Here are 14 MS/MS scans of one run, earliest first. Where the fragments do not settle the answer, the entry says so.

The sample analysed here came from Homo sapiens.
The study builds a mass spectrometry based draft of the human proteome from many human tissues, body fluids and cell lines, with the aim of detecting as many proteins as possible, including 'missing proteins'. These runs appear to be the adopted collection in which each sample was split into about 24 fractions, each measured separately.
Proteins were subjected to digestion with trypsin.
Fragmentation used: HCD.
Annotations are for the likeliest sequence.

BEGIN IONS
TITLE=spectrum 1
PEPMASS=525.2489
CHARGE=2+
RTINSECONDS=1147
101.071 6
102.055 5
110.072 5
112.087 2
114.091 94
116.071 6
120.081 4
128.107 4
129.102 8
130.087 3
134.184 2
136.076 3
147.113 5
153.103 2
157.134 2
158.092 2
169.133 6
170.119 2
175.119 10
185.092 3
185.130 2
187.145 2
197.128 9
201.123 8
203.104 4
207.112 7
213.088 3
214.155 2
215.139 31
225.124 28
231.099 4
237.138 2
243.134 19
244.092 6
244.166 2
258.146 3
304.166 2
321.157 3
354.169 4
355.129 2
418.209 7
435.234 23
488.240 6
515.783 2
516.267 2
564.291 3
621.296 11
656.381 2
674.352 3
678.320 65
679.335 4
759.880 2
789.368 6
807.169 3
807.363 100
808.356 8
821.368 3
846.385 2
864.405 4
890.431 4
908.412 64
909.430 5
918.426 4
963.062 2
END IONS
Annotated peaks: 102.055 (E immonium), 112.087 (R-NH3 immonium), 114.091 (a1), 136.076 (Y immonium), 158.092 (y1-NH3), 175.119 (y1), 203.104 (TE-CO internal), 213.088 (TE-H2O internal), 215.139 (a2), 225.124 (b2-H2O), 231.099 (TE internal), 243.134 (b2), 244.092 (EGG internal), 321.157 (y2-NH3), 354.169 (b3-H2O), 418.209 (y3-NH3), 435.234 (y3), 621.296 (y5), 678.320 (y6), 807.363 (y7), 908.412 (y8)
Peptide: (+42.01)-VTEGGEPYR
Confidence: 0.99
Precursor error: +0.7 ppm
Explained intensity: 76%
Observed mass: 1048.483 Da

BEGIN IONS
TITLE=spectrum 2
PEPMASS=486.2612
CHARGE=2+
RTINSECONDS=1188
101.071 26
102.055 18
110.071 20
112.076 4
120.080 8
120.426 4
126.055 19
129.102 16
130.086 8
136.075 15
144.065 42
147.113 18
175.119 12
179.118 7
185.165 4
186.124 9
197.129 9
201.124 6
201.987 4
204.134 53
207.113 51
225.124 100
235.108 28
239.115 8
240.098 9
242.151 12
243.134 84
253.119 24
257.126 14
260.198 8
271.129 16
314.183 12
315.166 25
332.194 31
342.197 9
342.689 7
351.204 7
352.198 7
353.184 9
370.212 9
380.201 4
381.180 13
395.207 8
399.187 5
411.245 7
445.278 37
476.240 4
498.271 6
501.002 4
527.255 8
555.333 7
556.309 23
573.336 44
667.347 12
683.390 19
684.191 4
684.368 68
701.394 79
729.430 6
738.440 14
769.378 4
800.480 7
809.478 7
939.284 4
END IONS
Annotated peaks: 101.071 (Q immonium), 102.055 (E immonium), 129.102 (y1-H2O), 130.086 (y1-NH3), 144.065 (a1), 147.113 (y1), 186.124 (y2-H2O), 204.134 (y2), 242.151 (QL internal), 243.134 (a2), 253.119 (b2-H2O), 257.126 (QQ internal), 271.129 (b2), 314.183 (y3-H2O), 315.166 (y3-NH3), 332.194 (y3), 342.689 (y6-NH3^2+), 351.204 (y6^2+), 370.212 (QQL internal), 381.180 (b3-H2O), 399.187 (b3), 445.278 (y4), 498.271 (QQLQ internal), 556.309 (y5-NH3), 573.336 (y5), 684.368 (y6-NH3), 701.394 (y6)
Peptide: (+42.01)-EVQQLQGK
Confidence: 0.99
Precursor error: -0.5 ppm
Explained intensity: 61%
Observed mass: 970.508 Da

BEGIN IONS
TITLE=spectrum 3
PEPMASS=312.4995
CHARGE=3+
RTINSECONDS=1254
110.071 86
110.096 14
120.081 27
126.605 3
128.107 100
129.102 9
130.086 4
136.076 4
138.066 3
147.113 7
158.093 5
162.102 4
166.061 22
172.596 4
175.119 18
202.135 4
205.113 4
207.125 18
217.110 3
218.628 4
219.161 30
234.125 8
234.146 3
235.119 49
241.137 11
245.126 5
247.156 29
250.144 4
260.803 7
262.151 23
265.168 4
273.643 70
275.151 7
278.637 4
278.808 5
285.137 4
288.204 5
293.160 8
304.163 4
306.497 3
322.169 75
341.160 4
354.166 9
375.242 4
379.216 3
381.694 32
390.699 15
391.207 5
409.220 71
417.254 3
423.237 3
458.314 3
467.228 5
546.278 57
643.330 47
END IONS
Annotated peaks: 110.071 (H immonium), 120.081 (F immonium), 128.107 (a1), 158.093 (y1-NH3), 175.119 (y1), 205.113 (y3^2+), 207.125 (HP-CO internal), 235.119 (HP internal), 245.126 (y2-NH3), 260.803 (y6^3+), 262.151 (y2), 265.168 (a2), 273.643 (y4^2+), 275.151 (b2-H2O), 285.137 (HF internal), 293.160 (b2), 306.497 (precursor-H2O^3+), 322.169 (y5^2+), 381.694 (y6-H2O^2+), 390.699 (y6^2+), 391.207 (y3-H2O), 409.220 (y3), 546.278 (y4), 643.330 (y5)
Peptide: (+42.01)-LHPHFSR
Confidence: 0.99
Precursor error: -0.7 ppm
Explained intensity: 77%
Observed mass: 934.477 Da

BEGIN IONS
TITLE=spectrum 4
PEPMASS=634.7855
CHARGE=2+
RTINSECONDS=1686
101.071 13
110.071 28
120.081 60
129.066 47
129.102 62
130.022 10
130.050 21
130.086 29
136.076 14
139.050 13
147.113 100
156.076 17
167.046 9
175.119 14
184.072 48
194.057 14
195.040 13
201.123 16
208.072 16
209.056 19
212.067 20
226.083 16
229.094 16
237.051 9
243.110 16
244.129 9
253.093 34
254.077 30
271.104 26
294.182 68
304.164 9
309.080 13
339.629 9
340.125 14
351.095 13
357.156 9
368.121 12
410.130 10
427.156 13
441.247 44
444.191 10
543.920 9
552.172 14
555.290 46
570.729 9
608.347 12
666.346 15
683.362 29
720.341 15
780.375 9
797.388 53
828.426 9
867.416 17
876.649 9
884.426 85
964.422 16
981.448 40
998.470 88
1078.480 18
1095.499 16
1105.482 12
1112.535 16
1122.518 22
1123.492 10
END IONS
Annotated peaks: 101.071 (Q immonium), 120.081 (F immonium), 129.066 (a1), 129.102 (y1-H2O), 130.086 (y1-NH3), 147.113 (y1), 229.094 (NN internal), 243.110 (a2), 253.093 (b2-H2O), 254.077 (b2-NH3), 271.104 (b2), 294.182 (y2), 357.156 (a3), 368.121 (b3-NH3), 441.247 (y3), 555.290 (y4), 780.375 (y6-NH3), 797.388 (y6), 884.426 (y7), 981.448 (y8-NH3), 998.470 (y8)
Peptide: (+42.01)-NNNSNQNFFK
Confidence: 0.99
Precursor error: -1.4 ppm
Explained intensity: 58%
Observed mass: 1267.556 Da

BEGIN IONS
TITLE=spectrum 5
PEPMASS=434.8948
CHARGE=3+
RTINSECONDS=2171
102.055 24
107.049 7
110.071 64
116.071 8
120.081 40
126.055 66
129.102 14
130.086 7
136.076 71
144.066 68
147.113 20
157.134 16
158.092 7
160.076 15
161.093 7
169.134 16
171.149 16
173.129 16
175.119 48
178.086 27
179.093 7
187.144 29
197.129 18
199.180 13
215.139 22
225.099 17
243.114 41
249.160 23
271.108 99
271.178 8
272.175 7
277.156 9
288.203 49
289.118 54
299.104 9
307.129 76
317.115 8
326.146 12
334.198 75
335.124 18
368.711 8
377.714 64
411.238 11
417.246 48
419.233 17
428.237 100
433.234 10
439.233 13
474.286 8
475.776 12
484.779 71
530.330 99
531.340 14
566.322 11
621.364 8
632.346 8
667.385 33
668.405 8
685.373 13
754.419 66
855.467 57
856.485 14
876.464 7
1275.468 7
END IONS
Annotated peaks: 102.055 (E immonium), 110.071 (H immonium), 136.076 (Y immonium), 144.066 (a1), 158.092 (y1-NH3), 175.119 (y1), 187.144 (LT-CO internal), 197.129 (LT-H2O internal), 215.139 (LT internal), 225.099 (SH internal), 249.160 (YL-CO internal), 271.178 (y2-NH3), 277.156 (YL internal), 288.203 (y2), 307.129 (a2), 317.115 (b2-H2O), 326.146 (TSH internal), 334.198 (y5^2+), 335.124 (b2), 368.711 (y6-H2O^2+), 377.714 (y6^2+), 417.246 (y3), 419.233 (y7-H2O^2+), 428.237 (y7^2+), 439.233 (LTSH internal), 475.776 (y8-H2O^2+), 484.779 (y8^2+), 530.330 (y4), 667.385 (y5), 754.419 (y6), 855.467 (y7)
Peptide: (+42.01)-EYLTSHLEIR
Confidence: 0.99
Precursor error: +0.8 ppm
Explained intensity: 66%
Observed mass: 1301.663 Da

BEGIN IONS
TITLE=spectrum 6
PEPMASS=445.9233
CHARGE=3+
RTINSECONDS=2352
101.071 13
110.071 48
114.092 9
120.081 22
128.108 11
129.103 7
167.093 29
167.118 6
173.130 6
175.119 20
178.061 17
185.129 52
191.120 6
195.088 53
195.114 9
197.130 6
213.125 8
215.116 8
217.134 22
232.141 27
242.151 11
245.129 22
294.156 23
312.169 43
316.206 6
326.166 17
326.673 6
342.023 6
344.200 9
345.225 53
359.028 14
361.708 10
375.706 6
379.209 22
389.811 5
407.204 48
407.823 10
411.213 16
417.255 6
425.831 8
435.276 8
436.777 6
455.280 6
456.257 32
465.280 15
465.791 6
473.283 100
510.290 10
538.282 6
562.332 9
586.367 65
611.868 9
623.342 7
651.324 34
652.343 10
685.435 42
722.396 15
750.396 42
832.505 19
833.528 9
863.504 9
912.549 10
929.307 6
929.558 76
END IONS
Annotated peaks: 101.071 (Q immonium), 110.071 (H immonium), 120.081 (F immonium), 167.093 (GH-CO internal), 175.119 (y1), 185.129 (a2), 195.088 (GH internal), 195.114 (b2-H2O), 213.125 (b2), 215.116 (y2-NH3), 217.134 (PF-CO internal), 232.141 (y2), 242.151 (a3), 245.129 (PF internal), 294.156 (VGH internal), 326.166 (b6^2+), 344.200 (PFV internal), 345.225 (y3), 379.209 (a4), 407.204 (b4), 456.257 (y4-NH3), 465.280 (y8^2+), 473.283 (y4), 586.367 (y5), 651.324 (b6), 685.435 (y6), 722.396 (a7), 750.396 (b7), 832.505 (y7), 929.558 (y8)
Peptide: (+42.01)-AVGHPFVIQLGR
Confidence: 0.99
Precursor error: +1.6 ppm
Explained intensity: 75%
Observed mass: 1334.748 Da

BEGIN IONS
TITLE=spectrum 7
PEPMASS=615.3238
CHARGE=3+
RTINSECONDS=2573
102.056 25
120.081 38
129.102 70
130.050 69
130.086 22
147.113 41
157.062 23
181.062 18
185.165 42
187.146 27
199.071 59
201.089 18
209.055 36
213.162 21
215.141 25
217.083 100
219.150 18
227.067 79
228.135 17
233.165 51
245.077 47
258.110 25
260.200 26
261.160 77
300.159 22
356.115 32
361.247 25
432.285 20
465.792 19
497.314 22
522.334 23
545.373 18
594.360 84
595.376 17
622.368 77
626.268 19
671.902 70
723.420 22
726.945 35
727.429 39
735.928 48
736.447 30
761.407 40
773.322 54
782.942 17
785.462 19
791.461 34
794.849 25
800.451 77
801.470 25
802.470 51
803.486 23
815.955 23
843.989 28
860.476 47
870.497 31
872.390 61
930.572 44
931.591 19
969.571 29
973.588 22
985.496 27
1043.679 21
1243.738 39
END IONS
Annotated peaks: 102.056 (E immonium), 129.102 (y1-H2O), 130.050 (a1), 130.086 (y1-NH3), 147.113 (y1), 187.146 (TL-CO internal), 201.089 (AE internal), 215.141 (TL internal), 217.083 (a2), 227.067 (b2-H2O), 228.135 (QV internal), 245.077 (b2), 258.110 (EQ internal), 260.200 (y2), 300.159 (VAE internal), 356.115 (b3-H2O), 361.247 (y3), 432.285 (y4), 465.792 (y8^2+), 522.334 (y9^2+), 545.373 (y5), 622.368 (y11^2+), 671.902 (y12^2+), 726.945 (y13-H2O^2+), 727.429 (y13-NH3^2+), 735.928 (y13^2+), 785.462 (y7-NH3), 791.461 (y14-H2O^2+), 800.451 (y14^2+), 802.470 (y7), 843.989 (y15^2+), 930.572 (y8), 1243.738 (y11)
Peptide: (+42.01)-DSEQVAELKQELATLK
Confidence: 0.99
Precursor error: -4.3 ppm
Explained intensity: 56%
Observed mass: 1842.950 Da

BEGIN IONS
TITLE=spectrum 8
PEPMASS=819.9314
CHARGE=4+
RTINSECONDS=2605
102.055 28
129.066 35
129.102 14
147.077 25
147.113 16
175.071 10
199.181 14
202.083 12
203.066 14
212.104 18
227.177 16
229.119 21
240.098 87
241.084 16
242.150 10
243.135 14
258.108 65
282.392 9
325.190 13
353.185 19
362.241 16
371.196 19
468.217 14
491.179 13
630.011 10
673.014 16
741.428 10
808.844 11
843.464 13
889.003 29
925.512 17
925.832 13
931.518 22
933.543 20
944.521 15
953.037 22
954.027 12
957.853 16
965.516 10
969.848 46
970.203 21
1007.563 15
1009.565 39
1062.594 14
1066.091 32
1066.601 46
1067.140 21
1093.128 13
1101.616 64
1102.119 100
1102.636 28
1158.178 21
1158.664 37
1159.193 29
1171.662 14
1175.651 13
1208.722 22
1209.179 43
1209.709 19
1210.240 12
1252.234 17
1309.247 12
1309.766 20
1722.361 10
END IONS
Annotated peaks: 102.055 (a1), 129.102 (y1-H2O), 147.113 (y1), 240.098 (b2-H2O), 241.084 (b2-NH3), 258.108 (b2), 353.185 (b3-H2O), 362.241 (y3), 371.196 (b3), 468.217 (b4-H2O), 933.543 (y8), 1009.565 (y17^2+), 1066.091 (y18^2+), 1066.601 (y18^2+ M+1), 1101.616 (y19^2+), 1102.119 (y19^2+ M+1), 1158.178 (y20^2+), 1175.651 (y10)
Peptide: EQLDSSNSTIAILQTEKDKLELEITDSKK
Confidence: 0.90
Precursor error: -0.6 ppm
Explained intensity: 43%
Observed mass: 3275.696 Da

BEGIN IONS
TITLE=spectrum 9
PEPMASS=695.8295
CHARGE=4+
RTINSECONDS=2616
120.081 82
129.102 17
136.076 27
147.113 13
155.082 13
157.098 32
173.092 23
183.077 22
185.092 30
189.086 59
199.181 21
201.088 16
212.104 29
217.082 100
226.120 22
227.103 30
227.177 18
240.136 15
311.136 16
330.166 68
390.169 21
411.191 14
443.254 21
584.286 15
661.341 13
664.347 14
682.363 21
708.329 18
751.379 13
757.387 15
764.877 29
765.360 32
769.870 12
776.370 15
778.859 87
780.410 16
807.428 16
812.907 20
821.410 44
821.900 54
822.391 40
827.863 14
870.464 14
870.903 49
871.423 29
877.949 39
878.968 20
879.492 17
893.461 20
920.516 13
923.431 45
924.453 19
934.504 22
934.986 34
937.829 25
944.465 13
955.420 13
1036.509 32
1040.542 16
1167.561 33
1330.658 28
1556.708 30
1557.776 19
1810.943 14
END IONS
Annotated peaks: 120.081 (F immonium), 129.102 (y1-H2O), 136.076 (Y immonium), 147.113 (y1), 173.092 (a2), 183.077 (b2-H2O), 201.088 (b2), 311.136 (b3-H2O), 390.169 (PEY internal), 411.191 (PSPE internal), 584.286 (y9^2+), 661.341 (y5), 664.347 (b6-H2O), 682.363 (b6), 769.870 (y12-H2O^2+), 776.370 (y6), 778.859 (y12^2+), 822.391 (y13^2+), 870.903 (y14^2+), 893.461 (b8), 923.431 (y7), 1036.509 (y8), 1040.542 (b9), 1167.561 (y9), 1556.708 (y12)
Peptide: (+42.01)-ASQKPQPNFPSPEYMIFDHEFTK
Confidence: 0.99
Precursor error: -2.3 ppm
Explained intensity: 40%
Observed mass: 2779.289 Da

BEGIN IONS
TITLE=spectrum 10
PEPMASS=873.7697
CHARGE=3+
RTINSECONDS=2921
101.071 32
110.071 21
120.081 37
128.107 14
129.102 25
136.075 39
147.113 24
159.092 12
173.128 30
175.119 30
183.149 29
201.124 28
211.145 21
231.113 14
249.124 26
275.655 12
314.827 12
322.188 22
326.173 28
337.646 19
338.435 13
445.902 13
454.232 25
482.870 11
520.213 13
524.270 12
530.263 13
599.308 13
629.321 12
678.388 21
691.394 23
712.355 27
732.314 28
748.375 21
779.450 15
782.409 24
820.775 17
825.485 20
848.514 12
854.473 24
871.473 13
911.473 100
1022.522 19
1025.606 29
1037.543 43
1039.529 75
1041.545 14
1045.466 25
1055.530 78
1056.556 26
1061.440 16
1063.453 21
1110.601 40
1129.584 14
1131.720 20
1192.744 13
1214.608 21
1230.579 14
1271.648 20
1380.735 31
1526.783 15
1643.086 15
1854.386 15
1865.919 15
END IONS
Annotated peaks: 101.071 (Q immonium), 110.071 (H immonium), 120.081 (F immonium), 136.075 (Y immonium), 175.119 (y1), 249.124 (a2), 322.188 (y2), 326.173 (PLD internal), 454.232 (PLDQ internal), 691.394 (y5), 911.473 (y7), 1022.522 (y17^2+), 1039.529 (y8), 1055.530 (b9)
Peptide: EFANIHPFVPLDQAQGYQQLFR isolated at M+1
Confidence: 0.70
Other candidates: EFANIHPFVPLDQ(+0.98)AQGYQQLFR, 0.15
Observed mass: 2618.287 Da (M+1 peak)

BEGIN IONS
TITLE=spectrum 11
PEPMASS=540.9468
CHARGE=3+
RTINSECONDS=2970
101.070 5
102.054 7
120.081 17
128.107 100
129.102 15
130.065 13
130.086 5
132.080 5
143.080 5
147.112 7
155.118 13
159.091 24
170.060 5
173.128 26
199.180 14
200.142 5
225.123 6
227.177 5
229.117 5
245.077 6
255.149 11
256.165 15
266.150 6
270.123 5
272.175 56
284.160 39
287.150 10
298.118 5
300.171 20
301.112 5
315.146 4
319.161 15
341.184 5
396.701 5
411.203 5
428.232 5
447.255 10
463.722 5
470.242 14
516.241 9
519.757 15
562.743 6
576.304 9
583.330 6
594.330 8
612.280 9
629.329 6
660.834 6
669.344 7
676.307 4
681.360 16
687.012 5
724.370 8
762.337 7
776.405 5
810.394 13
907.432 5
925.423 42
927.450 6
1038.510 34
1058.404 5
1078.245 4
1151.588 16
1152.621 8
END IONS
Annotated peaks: 101.070 (Q immonium), 102.054 (E immonium), 120.081 (F immonium), 128.107 (a1), 129.102 (y1-H2O), 130.086 (y1-NH3), 147.112 (y1), 159.091 (W immonium), 199.180 (LL-CO internal), 227.177 (LL internal), 229.117 (LD internal), 245.077 (DE internal), 256.165 (a2), 266.150 (b2-H2O), 272.175 (WL-CO internal), 284.160 (b2), 287.150 (QW-CO internal), 300.171 (WL internal), 315.146 (QW internal), 319.161 (y3), 341.184 (y6^2+), 396.701 (y7-H2O^2+), 428.232 (QWL internal), 447.255 (y4), 470.242 (b3), 519.757 (y9^2+), 576.304 (y10^2+), 583.330 (b4), 594.330 (y5), 660.834 (y11-NH3^2+), 669.344 (y11^2+), 681.360 (y6), 724.370 (y12-H2O^2+), 810.394 (y7), 907.432 (y8-H2O), 925.423 (y8), 1038.510 (y9), 1151.588 (y10)
Peptide: (+42.01)-LQWLLDESFKGDK
Confidence: 0.99
Precursor error: -0.6 ppm
Explained intensity: 76%
Observed mass: 1619.819 Da

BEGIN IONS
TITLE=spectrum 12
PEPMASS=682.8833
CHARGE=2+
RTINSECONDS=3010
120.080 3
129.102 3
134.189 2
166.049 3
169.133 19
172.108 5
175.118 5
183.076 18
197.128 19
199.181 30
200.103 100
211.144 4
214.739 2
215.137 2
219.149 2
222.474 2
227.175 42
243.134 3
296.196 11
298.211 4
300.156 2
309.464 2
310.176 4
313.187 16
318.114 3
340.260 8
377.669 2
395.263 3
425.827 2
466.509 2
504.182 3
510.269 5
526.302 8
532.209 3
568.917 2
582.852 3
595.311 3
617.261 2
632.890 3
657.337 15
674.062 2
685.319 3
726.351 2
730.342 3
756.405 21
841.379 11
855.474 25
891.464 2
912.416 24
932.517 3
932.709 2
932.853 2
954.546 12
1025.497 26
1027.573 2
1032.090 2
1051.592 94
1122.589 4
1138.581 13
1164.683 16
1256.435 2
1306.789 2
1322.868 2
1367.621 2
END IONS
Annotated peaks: 120.080 (F immonium), 169.133 (PV-CO internal), 172.108 (a2), 175.118 (y1), 183.076 (b2-NH3), 197.128 (PV internal), 200.103 (b2), 211.144 (LP internal), 296.196 (PVV internal), 298.211 (VVV internal), 313.187 (b3), 395.263 (PVVV internal), 510.269 (y4), 526.302 (y9^2+), 582.852 (y10^2+), 657.337 (y5), 756.405 (y6), 855.474 (y7), 954.546 (y8), 1051.592 (y9), 1164.683 (y10)
Peptide: AQLPVVVFTFSR isolated at M+1
Confidence: 0.90
Explained intensity: 63%
Observed mass: 1363.752 Da (M+1 peak)

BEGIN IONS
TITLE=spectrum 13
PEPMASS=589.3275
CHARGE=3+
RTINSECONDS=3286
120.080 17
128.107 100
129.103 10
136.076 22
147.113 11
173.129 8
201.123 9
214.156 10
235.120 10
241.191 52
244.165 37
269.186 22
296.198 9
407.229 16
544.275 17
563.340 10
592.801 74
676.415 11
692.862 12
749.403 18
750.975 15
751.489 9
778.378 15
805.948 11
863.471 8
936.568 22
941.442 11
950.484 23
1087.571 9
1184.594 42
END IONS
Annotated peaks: 128.107 (a1), 129.103 (y1-H2O), 136.076 (Y immonium), 147.113 (y1), 173.129 (LS-CO internal), 201.123 (LS internal), 235.120 (PH internal), 241.191 (a2), 244.165 (y2), 269.186 (b2), 407.229 (y3), 544.275 (y9^2+), 592.801 (y10^2+), 692.862 (y12^2+), 749.403 (y13^2+), 805.948 (y14^2+), 950.484 (y8), 1184.594 (y10)
Peptide: (+42.01)-LLLSIPHSDLLDYPK
Confidence: 0.99
Precursor error: -3.1 ppm
Explained intensity: 77%
Observed mass: 1764.961 Da

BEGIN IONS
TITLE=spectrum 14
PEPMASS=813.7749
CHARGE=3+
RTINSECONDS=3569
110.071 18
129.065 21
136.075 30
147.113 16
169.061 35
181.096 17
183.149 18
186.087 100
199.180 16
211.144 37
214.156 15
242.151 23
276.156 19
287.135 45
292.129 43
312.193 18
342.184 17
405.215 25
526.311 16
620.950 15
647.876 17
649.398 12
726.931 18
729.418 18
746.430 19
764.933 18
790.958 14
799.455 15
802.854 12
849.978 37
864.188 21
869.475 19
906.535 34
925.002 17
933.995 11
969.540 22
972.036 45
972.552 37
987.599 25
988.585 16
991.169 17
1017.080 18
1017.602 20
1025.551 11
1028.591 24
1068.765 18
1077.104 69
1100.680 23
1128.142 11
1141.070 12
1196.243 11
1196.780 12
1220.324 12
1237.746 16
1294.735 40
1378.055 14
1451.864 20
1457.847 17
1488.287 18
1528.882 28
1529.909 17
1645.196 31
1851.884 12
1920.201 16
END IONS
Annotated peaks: 110.071 (H immonium), 136.075 (Y immonium), 147.113 (y1), 169.061 (b2-NH3), 186.087 (b2), 242.151 (AVA internal), 276.156 (y2), 287.135 (b3), 292.129 (AYG internal), 312.193 (TPL internal), 342.184 (PLM internal), 405.215 (AVAY internal), 647.876 (y12^2+), 764.933 (y14^2+), 849.978 (y16^2+), 972.036 (y18^2+), 1028.591 (y19^2+), 1077.104 (y20^2+), 1294.735 (y12)
Peptide: GQTPLMLAVAYGHIDAVSLLLEK
Confidence: 0.90
Precursor error: -8.8 ppm
Explained intensity: 44%
Observed mass: 2438.303 Da